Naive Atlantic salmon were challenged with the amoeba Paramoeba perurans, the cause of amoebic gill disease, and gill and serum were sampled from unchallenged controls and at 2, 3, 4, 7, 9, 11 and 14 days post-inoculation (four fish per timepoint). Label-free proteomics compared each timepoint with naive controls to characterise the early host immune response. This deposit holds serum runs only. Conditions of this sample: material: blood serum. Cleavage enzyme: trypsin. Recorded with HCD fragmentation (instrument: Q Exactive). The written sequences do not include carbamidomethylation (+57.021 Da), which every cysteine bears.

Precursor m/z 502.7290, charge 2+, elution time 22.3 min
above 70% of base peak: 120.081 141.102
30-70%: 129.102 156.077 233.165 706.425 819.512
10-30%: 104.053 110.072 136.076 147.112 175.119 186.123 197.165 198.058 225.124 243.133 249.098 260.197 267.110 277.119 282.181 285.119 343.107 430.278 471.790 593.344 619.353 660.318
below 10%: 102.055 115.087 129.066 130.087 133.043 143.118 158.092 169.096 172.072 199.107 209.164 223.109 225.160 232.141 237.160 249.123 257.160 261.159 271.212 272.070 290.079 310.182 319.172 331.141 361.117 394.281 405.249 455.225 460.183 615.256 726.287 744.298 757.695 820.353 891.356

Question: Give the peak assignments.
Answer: 156.077 -> y1 +H | 285.119 -> y2 +E | 455.225 -> y4 +AV | 615.256 -> y5 +C | 744.298 -> y6 +E | 261.159 -> b2 +IF | 267.110 -> y2-H2O | 726.287 -> y6-H2O | 233.165 -> a2 | 331.141 -> int CAV | 343.107 -> int ECA-H2O | 361.117 -> int ECA | 460.183 -> int ECAV | 102.055 -> imm E | 110.072 -> imm H | 120.081 -> imm F | 133.043 -> imm C(cam)

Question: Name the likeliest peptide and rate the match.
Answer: IFECAVEH
How sure: 0.99

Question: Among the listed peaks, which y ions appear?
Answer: y1, y2, y4, y5 and y6.

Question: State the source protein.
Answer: LOW QUALITY PROTEIN: uncharacterized protein (LOC106601675, A0ABM3EK03), residues 214 to 221; the same sequence is also encoded elsewhere (other genes: 2).

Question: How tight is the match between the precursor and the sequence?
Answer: Theoretical m/z 502.7289; mass error +0.1 ppm.

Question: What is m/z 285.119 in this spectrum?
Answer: m/z 285.119 represents y2, namely the last 2 residues (EH), charge 1+.